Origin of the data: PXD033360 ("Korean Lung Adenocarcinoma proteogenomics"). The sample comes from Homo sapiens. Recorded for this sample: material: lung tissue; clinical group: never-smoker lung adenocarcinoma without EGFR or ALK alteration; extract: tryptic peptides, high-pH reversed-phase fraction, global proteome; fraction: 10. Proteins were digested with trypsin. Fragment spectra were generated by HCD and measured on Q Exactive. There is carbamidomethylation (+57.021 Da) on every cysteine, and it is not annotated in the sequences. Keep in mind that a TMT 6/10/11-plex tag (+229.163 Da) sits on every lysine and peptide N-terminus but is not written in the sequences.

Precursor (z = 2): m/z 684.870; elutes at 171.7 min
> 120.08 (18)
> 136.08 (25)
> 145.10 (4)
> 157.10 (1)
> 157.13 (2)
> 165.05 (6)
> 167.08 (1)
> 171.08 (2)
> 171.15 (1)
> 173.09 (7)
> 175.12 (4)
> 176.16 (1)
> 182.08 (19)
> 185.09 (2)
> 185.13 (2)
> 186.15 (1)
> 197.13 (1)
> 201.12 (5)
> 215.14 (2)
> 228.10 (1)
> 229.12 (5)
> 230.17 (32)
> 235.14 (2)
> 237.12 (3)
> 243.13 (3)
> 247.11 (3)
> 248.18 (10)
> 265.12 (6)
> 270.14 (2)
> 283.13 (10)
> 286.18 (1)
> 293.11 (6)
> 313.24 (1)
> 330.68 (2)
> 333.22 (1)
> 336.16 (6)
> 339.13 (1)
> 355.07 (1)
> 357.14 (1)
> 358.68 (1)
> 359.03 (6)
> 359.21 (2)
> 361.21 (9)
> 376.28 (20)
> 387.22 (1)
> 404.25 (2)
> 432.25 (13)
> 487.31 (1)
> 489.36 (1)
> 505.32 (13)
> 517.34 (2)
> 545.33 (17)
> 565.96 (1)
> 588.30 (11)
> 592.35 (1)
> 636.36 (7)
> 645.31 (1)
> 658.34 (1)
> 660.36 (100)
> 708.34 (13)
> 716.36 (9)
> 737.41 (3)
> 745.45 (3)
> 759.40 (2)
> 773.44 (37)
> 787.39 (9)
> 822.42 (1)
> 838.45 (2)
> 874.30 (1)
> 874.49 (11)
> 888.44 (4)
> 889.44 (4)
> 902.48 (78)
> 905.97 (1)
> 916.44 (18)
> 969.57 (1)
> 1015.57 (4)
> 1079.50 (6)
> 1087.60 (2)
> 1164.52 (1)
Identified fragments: 182.08 [y1], 283.13 [y2], 361.21 [b1], 432.25 [b2], 545.33 [b3], 660.36 [b4], 773.44 [b5], 902.48 [b6], 1015.57 [b7], 265.12 [y2-H2O], 336.16 [y3-H2O], 333.22 [a1], 404.25 [a2], 517.34 [a3], 745.45 [a5], 874.49 [a6], 145.10 [int AT-CO], 157.13 [int AL-CO], 173.09 [int AT], 185.13 [int AL], 201.12 [int LD-CO], 215.14 [int IE-CO], 229.12 [int LD], 243.13 [int IE], 286.18 [int IAT], 136.08 [Y immonium], 230.17 [whole tag]
Shortlist: {"MALDIEIATY": "99%"}
Modifications: only the fixed ones
Formula: C59[13C]4H102N11[15N]O19S
Calculated mass: 1367.7209 Da